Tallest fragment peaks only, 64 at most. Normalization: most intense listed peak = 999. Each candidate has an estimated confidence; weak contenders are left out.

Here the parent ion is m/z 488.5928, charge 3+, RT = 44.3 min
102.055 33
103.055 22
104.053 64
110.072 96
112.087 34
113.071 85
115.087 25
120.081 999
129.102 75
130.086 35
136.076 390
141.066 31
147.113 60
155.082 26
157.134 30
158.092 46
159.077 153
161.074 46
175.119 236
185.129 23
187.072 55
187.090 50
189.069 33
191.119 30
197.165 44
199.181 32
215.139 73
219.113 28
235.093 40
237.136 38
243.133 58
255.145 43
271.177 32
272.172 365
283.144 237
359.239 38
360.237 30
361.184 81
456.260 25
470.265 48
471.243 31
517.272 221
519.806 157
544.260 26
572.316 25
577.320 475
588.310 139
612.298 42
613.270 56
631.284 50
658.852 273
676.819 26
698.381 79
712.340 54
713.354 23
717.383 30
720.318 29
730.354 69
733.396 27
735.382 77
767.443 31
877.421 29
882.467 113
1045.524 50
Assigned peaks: 175.119 = y1 | 272.172 = y2 | 698.381 = y6 | 519.806 = y9 2+ | 577.320 = y10 2+ | 658.852 = y11 2+ | 158.092 = y1-NH3 | 255.145 = y2-NH3 | 283.144 = a2 | 157.134 = internal AL-CO | 159.077 = internal DA-CO | 185.129 = internal AL | 187.072 = internal DA | 456.260 = internal DALR | 102.055 = E immonium | 112.087 = R-NH3 immonium | 120.081 = F immonium | 136.076 = Y immonium
Ranked matches:
  FYDALRPTVEPR - confident
Formula: C67H102N18O19
Precursor error: -0.2 ppm
Matched intensity: 61%
Backbone bonds with an ion: 6 of 11
Protein's organism: Paracoccus denitrificans
Observed mass: 1462.757 Da
Residues whose order the peaks leave open: A4-R6, P7-E10

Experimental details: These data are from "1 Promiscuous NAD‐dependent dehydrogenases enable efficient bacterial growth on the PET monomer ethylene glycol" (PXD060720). This one is from Paracoccus denitrificans SD1. Sample details: material: cells. Protease for the digest: trypsin. Fragmentation: HCD; instrument: Orbitrap Exploris 480.